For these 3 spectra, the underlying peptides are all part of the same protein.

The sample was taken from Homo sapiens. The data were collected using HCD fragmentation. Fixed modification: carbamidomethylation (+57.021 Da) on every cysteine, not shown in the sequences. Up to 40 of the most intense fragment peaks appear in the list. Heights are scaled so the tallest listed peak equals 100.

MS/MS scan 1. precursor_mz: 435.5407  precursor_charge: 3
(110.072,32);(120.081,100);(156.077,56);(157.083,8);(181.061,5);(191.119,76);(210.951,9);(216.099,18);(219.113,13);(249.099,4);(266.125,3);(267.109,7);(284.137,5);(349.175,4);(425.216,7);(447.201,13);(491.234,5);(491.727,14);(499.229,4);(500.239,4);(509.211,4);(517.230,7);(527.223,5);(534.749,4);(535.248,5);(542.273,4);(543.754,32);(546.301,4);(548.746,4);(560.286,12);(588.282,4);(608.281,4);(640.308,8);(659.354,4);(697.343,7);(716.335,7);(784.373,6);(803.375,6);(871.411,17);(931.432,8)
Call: AFSQSSHLYQH
Conf.: 0.99
Identified fragments:
- y1, 156.077
- y2, 284.137
- y3, 447.201
- y4, 560.286
- y5, 697.343
- y5²⁺, 349.175
- y6, 784.373
- y7, 871.411
- y8²⁺, 500.239
- y9²⁺, 543.754
- b2, 219.113
- y2-H2O, 266.125
- y2-NH3, 267.109
- y4-H2O, 542.273
- y8-H2O²⁺, 491.234
- y8-NH3²⁺, 491.727
- y9-H2O²⁺, 534.749
- y10-H2O²⁺, 608.281
- a2, 191.119
- int. SQ, 216.099
- int. SSHL, 425.216
- imm H, 110.072
- imm F, 120.081

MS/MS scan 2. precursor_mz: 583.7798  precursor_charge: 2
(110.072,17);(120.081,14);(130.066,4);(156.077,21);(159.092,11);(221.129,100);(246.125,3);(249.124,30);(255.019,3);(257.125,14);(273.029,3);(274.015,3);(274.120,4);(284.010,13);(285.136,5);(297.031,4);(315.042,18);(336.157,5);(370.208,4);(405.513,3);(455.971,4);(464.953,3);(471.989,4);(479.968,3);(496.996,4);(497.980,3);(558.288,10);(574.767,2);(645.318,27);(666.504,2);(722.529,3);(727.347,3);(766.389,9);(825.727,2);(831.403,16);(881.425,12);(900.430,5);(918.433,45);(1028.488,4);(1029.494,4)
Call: TFSWSSTLTH
Conf.: 0.99
Identified fragments:
- y1, 156.077
- y2, 257.125
- y3, 370.208
- y5, 558.288
- y6, 645.318
- y7, 831.403
- y8, 918.433
- b2, 249.124
- b3, 336.157
- y8-H2O, 900.430
- a2, 221.129
- parent-H2O²⁺, 574.767
- int. SW-CO, 246.125
- int. SW, 274.120
- imm H, 110.072
- imm F, 120.081
- imm W, 159.092

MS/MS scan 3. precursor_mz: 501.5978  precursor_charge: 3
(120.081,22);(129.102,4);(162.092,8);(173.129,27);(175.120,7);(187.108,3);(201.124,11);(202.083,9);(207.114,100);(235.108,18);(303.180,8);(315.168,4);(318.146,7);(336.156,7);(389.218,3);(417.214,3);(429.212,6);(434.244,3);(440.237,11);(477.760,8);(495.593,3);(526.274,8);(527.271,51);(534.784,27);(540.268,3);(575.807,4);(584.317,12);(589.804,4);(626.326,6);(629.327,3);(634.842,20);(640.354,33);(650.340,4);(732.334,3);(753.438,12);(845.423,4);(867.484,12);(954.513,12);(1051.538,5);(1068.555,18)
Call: SFTVNSNLISHQR
Conf.: 0.99
Identified fragments:
- y1, 175.120
- y2, 303.180
- y3, 440.237
- y4, 527.271
- y5, 640.354
- y6, 753.438
- y7, 867.484
- y7²⁺, 434.244
- y8, 954.513
- y8²⁺, 477.760
- y9, 1068.555
- y9²⁺, 534.784
- y10²⁺, 584.317
- y11²⁺, 634.842
- b2, 235.108
- b3, 336.156
- y9-NH3, 1051.538
- y9-NH3²⁺, 526.274
- y10-NH3²⁺, 575.807
- y11-NH3²⁺, 626.326
- b3-H2O, 318.146
- b4-H2O, 417.214
- b7-H2O, 732.334
- b8-H2O, 845.423
- a2, 207.114
- parent-H2O³⁺, 495.593
- int. TV-CO, 173.129
- int. TV, 201.124
- int. NS, 202.083
- int. TVN, 315.168
- int. NSNL, 429.212
- imm F, 120.081

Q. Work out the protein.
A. Zinc finger protein 3 (ZNF3, P17036).

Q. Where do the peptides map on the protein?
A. SFTVNSNLISHQR (180-192), TFSWSSTLTH (292-301), AFSQSSHLYQH (348-358).

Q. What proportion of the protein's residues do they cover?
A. 8% of the protein: 34 of 446 residues.